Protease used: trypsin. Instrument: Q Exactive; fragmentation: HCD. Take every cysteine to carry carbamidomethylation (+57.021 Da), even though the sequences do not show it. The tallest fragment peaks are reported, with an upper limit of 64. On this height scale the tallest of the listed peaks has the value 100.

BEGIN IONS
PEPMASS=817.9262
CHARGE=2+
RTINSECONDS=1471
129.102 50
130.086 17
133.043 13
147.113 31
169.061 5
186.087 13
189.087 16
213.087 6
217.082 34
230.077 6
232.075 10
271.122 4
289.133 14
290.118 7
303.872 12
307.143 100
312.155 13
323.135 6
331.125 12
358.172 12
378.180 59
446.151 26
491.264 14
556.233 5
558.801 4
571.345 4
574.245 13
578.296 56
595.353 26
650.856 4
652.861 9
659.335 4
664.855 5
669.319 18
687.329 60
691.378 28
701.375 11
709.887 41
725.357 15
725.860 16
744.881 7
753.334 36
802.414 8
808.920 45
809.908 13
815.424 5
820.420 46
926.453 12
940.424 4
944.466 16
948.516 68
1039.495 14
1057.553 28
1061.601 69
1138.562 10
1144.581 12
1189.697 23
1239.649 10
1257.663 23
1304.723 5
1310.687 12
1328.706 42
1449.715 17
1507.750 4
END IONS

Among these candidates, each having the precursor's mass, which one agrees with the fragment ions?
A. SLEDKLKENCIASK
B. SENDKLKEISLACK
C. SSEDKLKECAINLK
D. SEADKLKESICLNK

SENDKLKEISLACK, option B.

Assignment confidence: 0.99
Labelled peaks: 307.143 [y2+]; 1061.601 [y9+]; 948.516 [y8+]; 687.329 [b6+]; 378.180 [y3+]; 578.296 [y5+]; 129.102 [y1-H2O+]; 820.420 [y7+]; 808.920 [p-H2O++]; 1328.706 [b12+]; 709.887 [y12++]; 217.082 [b2+]; 147.113 [y1+]; 1057.553 [b9+]; 691.378 [y6+]; 595.353 [y10++]; 446.151 [b4+]; 1189.697 [y10+]; 1257.663 [b11+]; 669.319 [b6-H2O+]; 130.086 [y1-NH3+]; 189.087 [a2+]; 944.466 [b8+]; 491.264 [y4+]; 289.133 [y2-H2O+]; 574.245 [b5+]; 133.043 [Imm-C(cam)]; 358.172 [int(NDK)]; 1310.687 [b12-H2O+]; 926.453 [b8-H2O+]; 1144.581 [b10+]; 331.125 [b3+]; 701.375 [y12-NH3++]; 1239.649 [b11-H2O+]; 232.075 [int(AC)]; 652.861 [y11++]; 802.414 [y7-H2O+]; 290.118 [y2-NH3+]; 230.077 [int(ND)]; 815.424 [b7+]; 664.855 [b12++]; 556.233 [b5-H2O+]; 1304.723 [y11+]; 659.335 [a6+]